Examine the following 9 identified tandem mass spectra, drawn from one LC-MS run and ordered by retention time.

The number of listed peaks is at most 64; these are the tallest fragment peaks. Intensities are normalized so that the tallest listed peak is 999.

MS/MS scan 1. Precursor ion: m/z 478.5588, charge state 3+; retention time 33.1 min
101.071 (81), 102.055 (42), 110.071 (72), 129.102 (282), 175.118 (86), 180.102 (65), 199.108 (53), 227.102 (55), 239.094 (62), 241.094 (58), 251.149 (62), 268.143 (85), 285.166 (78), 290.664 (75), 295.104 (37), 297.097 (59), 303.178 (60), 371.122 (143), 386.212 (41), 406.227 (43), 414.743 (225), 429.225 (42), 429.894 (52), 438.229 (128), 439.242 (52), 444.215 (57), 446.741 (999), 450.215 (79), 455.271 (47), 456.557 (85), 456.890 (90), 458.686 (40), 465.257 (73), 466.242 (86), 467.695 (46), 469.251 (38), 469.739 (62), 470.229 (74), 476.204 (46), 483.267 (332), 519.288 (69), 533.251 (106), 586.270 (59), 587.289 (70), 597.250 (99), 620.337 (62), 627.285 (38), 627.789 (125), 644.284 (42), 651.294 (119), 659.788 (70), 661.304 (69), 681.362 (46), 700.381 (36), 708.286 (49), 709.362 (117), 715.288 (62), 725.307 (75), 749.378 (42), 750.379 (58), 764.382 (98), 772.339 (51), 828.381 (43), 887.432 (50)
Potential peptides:
1. QRPTPEQM[+15.9949]M[+15.9949]QR: 0.99
Fragment annotation: b(4) = 483.267 | b(6) = 709.362 | y(4)-CH4SO = 533.251 | y(4) = 597.250 | y(1) = 175.118 | b(4)-NH3 = 466.242 | b(2)-NH3 = 268.143 | a(1) = 101.071 | y(3) = 450.215 | b(2) = 285.166 | y(5) = 725.307 | b(5)++ = 290.664 | b(4)-H2O = 465.257 | y(5)-CH4SO = 661.304 | y(2) = 303.178 | y(5)-NH3 = 708.286 | a(4) = 455.271 | y(7)++ = 476.204 | y(7)-NH3++ = 467.695 | E immonium = 102.055 | y(3)-CH4SO = 386.212

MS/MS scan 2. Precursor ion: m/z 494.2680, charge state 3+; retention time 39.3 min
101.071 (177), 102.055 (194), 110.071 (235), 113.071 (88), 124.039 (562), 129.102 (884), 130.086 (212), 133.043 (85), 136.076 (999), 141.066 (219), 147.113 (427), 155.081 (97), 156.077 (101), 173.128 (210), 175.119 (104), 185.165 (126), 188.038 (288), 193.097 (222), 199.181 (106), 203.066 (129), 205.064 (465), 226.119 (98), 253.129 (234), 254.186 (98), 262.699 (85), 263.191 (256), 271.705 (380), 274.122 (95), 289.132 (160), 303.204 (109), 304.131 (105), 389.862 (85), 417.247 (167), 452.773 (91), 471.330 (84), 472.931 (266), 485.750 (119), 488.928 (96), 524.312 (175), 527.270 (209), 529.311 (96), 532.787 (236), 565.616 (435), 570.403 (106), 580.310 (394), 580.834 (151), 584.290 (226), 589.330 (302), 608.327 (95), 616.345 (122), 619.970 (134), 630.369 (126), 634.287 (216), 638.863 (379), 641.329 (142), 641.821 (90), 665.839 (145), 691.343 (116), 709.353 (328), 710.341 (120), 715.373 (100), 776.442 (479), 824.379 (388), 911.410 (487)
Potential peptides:
1. KKLTVSDEYNGVK: 0.90
Fragment annotation: Y immonium = 136.076 | b(2)++ = 129.102 | y(8) = 911.410 | y(1) = 147.113 | y(5) = 580.310 | y(7) = 824.379 | y(6) = 709.353 | b(9)++ = 532.787 | y(1)-NH3 = 130.086 | E immonium = 102.055 | y(4) = 417.247 | y(6)-H2O = 691.343 | y(3) = 303.204 | b(5) = 570.403 | b(4) = 471.330

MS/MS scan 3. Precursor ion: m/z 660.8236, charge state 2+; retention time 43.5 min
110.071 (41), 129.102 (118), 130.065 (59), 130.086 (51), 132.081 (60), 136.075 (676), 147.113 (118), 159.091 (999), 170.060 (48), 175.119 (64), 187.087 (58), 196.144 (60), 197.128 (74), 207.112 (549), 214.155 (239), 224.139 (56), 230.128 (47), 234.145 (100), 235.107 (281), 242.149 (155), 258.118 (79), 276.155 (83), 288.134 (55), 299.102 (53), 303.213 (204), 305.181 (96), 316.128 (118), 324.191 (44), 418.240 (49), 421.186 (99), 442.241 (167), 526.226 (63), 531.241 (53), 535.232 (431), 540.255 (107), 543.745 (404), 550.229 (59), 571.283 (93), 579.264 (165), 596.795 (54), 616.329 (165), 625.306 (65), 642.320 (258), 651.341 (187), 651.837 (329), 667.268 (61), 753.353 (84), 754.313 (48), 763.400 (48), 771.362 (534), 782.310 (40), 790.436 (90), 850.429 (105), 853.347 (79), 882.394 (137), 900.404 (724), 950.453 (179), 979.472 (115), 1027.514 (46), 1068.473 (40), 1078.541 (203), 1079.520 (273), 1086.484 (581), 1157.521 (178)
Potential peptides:
1. AGIEC[+57.0215]C[+57.0215]VIDKR: 0.90
Fragment annotation: a(3) = 214.155 | y(2) = 303.213 | y(7) = 950.453 | b(3) = 242.149 | y(8)++ = 540.255 | y(10)++ = 625.306 | y(1) = 175.119 | b(3)-H2O = 224.139 | y(9)++ = 596.795 | y(8)-H2O++ = 531.241 | y(3) = 418.240
Likely interfering peptide: YAWEEAEHASK (2+, m/z 660.80): y(1) = 147.113 | y(2) = 234.145 | b(2) = 235.107 | y(3) = 305.181 | b(3) = 421.186 | y(4) = 442.241 | b(4) = 550.229 | y(5) = 571.283 | y(6) = 642.320 | y(7) = 771.362 | y(8) = 900.404 | y(9) = 1086.484 | y(10) = 1157.521

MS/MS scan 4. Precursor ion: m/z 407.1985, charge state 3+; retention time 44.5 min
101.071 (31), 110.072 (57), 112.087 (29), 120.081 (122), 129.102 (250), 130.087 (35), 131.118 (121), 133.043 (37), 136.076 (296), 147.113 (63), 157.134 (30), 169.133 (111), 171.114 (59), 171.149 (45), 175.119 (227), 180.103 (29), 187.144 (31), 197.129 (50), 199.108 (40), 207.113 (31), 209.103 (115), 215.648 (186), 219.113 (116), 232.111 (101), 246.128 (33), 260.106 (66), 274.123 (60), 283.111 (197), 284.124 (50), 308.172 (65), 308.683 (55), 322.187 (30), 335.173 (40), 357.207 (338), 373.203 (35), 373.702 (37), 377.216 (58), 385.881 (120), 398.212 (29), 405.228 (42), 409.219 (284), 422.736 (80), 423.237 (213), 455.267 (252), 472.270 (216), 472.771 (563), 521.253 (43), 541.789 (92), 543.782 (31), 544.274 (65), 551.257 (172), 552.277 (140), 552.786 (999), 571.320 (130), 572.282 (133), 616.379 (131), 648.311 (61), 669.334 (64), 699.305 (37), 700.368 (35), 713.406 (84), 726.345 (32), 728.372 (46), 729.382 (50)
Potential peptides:
1. AHVQDPYSFR: 0.99
Fragment annotation: Y immonium = 136.076 | y(3) = 409.219 | y(1) = 175.119 | b(5) = 551.257 | y(4) = 572.282 | F immonium = 120.081 | b(2) = 209.103 | b(3) = 308.172 | y(5) = 669.334 | b(6) = 648.311 | H immonium = 110.072 | y(5)++ = 335.173 | Q immonium = 101.071 | y(2) = 322.187 | R-NH3 immonium = 112.087

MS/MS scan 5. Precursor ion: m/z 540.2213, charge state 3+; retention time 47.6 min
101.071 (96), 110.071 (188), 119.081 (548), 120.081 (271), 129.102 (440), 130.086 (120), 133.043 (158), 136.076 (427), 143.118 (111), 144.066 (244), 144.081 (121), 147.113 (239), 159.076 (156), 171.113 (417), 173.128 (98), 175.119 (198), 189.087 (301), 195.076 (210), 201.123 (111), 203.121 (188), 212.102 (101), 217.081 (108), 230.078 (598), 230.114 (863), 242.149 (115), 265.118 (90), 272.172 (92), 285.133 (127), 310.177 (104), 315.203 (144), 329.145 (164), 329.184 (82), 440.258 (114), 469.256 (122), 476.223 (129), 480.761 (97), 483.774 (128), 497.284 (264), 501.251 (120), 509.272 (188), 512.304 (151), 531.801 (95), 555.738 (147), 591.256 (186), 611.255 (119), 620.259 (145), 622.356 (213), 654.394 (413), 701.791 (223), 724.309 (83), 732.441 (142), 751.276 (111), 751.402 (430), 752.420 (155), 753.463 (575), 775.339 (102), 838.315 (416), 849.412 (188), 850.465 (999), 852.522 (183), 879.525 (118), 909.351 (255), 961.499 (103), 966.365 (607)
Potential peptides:
1. DTYEC[+57.0215]AC[+57.0215]KWEEK: 0.90
Fragment annotation: y(1)-H2O = 129.102 | Y immonium = 136.076 | a(2) = 189.087 | y(1) = 147.113 | y(10)++ = 701.791 | C(cam) immonium = 133.043 | y(8)++ = 555.738 | y(9)++ = 620.259 | y(1)-NH3 = 130.086 | y(9)-H2O++ = 611.255 | b(2) = 217.081
Likely interfering peptide: LGASC[+57.0215]DWDR (2+, m/z 540.23): b(2) = 171.113 | y(1) = 175.119 | b(3) = 242.149 | b(4) = 329.184 | y(3) = 476.223 | y(6) = 838.315 | y(7) = 909.351

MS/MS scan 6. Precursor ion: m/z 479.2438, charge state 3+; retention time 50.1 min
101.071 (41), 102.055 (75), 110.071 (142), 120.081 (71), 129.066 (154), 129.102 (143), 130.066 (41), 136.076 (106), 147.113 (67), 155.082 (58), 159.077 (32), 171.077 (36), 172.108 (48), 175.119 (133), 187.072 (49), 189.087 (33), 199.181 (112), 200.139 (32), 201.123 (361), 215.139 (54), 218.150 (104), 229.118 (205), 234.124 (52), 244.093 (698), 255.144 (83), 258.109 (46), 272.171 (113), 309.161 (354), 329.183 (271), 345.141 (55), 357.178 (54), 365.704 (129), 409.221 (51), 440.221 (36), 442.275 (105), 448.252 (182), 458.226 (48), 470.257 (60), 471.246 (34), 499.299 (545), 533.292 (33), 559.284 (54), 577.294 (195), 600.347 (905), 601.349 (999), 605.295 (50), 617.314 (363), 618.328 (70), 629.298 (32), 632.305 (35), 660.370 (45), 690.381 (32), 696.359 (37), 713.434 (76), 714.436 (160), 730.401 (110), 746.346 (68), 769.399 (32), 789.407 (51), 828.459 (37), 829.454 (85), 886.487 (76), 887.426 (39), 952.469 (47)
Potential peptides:
1. TDKWTNIESSVR: 0.90
Fragment annotation: y(5) = 577.294 | y(4) = 448.252 | y(1) = 175.119 | E immonium = 102.055 | b(6) = 746.346 | y(5)-H2O = 559.284 | y(3)-H2O++ = 172.108 | b(5) = 632.305 | a(2) = 189.087 | y(6) = 690.381
Likely interfering peptide: AGDITGGLPR (2+, m/z 478.76): b(2) = 129.066 | b(3) = 244.093 | y(2) = 272.171 | b(4) = 357.178 | y(4) = 442.275 | b(5) = 458.226 | y(5) = 499.299 | y(6) = 600.347 | y(7) = 713.434 | y(8) = 828.459

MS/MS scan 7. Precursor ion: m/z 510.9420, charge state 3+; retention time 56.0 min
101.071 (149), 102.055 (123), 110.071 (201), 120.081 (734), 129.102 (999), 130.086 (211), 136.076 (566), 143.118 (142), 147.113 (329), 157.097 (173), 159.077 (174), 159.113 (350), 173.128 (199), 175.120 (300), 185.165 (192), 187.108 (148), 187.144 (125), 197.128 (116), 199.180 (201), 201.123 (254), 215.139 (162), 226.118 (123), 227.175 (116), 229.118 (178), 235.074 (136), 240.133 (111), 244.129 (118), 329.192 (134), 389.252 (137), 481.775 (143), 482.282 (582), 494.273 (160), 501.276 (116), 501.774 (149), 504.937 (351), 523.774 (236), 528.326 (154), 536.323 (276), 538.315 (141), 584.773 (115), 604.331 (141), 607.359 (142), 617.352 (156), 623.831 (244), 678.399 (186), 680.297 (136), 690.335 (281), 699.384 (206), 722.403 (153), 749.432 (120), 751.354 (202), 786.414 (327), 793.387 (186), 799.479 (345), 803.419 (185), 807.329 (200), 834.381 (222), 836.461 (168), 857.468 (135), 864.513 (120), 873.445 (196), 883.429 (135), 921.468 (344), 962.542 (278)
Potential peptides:
1. QGVSIDKLC[+57.0215]QLNR: 0.90
Fragment annotation: p-H2O+++ = 504.937 | y(1) = 175.120 | y(5) = 690.335 | y(10)++ = 623.831 | y(8)++ = 523.774 | y(6) = 803.419 | a(1) = 101.071
Likely interfering peptide: DASAALYGVR (2+, m/z 511.77): y(4) = 494.273 | y(5) = 607.359 | y(7) = 749.432 | y(8) = 836.461

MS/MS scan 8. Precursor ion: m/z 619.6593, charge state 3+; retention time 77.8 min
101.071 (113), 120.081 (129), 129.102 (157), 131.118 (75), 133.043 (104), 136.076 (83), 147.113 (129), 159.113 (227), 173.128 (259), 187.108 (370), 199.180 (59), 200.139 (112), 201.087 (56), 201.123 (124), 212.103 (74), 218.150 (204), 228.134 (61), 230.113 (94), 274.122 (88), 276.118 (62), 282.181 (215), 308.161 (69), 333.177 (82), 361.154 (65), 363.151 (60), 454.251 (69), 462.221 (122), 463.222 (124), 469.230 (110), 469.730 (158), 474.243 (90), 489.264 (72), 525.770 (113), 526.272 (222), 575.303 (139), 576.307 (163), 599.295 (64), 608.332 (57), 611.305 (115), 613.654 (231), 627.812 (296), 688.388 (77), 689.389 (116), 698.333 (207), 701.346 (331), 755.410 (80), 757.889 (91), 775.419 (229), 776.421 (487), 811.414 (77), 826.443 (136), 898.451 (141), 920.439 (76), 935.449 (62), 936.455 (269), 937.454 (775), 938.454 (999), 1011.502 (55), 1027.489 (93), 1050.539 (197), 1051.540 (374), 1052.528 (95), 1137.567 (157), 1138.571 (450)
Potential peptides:
1. QTLLFGGLESISHNANR: 0.99
Fragment annotation: y(13)++ = 701.346 | y(12)++ = 627.812 | p-H2O+++ = 613.654 | y(6) = 698.333 | y(8) = 898.451 | F immonium = 120.081 | y(5) = 611.305 | a(1) = 101.071 | b(2) = 230.113 | y(9) = 1027.489 | y(14)++ = 757.889 | y(4) = 474.243 | y(7) = 811.414 | b(2)-H2O = 212.103 | y(11)++ = 599.295

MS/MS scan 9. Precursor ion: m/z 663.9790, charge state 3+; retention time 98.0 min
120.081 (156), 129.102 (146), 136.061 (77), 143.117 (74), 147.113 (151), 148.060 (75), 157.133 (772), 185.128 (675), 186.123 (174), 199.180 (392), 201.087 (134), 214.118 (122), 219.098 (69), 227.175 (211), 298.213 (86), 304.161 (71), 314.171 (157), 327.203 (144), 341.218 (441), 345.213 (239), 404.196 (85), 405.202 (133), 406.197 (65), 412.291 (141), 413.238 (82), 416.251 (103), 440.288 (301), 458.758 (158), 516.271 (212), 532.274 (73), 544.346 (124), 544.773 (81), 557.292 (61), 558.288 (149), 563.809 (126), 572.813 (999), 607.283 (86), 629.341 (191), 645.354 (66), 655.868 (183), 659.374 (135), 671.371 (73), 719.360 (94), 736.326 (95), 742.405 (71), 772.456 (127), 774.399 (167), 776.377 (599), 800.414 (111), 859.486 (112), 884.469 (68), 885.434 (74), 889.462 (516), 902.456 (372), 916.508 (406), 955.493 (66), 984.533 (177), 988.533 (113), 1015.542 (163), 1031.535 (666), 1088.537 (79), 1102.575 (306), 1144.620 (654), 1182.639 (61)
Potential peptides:
1. EDPEGINFPAALEAMGSNK: 0.90
Fragment annotation: F immonium = 120.081 | y(1) = 147.113 | y(1)-H2O = 129.102 | y(4) = 405.202 | y(7) = 736.326 | y(6) = 607.283 | y(11)++ = 544.773 | y(11) = 1088.537
Likely interfering peptide: IINVLGSDGKLAE (2+, m/z 664.87): y(1) = 148.060 | y(2) = 219.098 | b(2) = 227.175 | b(3) = 341.218 | b(4) = 440.288 | y(8) = 776.377 | y(9) = 889.462 | y(10) = 988.533 | y(11) = 1102.575

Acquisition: The protease here was trypsin. Spectra were acquired by HCD fragmentation; the instrument was Orbitrap Exploris 480.